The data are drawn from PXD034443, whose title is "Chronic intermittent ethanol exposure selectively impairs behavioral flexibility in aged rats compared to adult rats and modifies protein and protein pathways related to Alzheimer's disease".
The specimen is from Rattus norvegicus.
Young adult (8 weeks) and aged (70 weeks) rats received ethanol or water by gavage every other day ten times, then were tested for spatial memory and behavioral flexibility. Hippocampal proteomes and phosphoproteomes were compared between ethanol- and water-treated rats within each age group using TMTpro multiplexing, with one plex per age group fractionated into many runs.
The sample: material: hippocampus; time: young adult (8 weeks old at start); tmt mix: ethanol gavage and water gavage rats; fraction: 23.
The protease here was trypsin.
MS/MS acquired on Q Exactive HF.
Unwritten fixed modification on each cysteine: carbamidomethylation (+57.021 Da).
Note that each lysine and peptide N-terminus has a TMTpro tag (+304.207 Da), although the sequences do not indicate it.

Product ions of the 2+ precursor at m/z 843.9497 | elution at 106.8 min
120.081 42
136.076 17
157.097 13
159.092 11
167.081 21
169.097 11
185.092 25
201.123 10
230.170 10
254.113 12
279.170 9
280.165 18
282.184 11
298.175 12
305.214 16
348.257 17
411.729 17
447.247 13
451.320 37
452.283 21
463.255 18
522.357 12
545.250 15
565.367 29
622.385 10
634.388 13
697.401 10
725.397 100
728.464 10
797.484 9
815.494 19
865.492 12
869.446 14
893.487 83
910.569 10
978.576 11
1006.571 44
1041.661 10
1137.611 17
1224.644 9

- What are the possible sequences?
  FLCPAIMSPSLF
Reliability: 99%
Could also be: none found

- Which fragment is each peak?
  725.397 → b3
893.487 → b5
1006.571 → b6
120.081 → imm. F
565.367 → b2
185.092 → int(SP)
452.283 → b1
167.081 → int(SP-H2O)
280.165 → int(PSL-H2O)
463.255 → y4
1137.611 → b7
305.214 → tag ion
157.097 → int(SP-CO)
865.492 → a5
298.175 → int(PSL)
169.097 → int(PA)
978.576 → a6
201.123 → int(SL)
697.401 → a3
279.170 → y2
1224.644 → b8

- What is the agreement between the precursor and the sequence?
  We calculate m/z 843.9496, so the error is +0.2 ppm.

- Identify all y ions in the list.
  y2 and y4.

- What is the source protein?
  Disabled homolog 2-interacting protein (Dab2ip, Q6P730), residues 332 to 343; number of other genes with the same peptide: 2.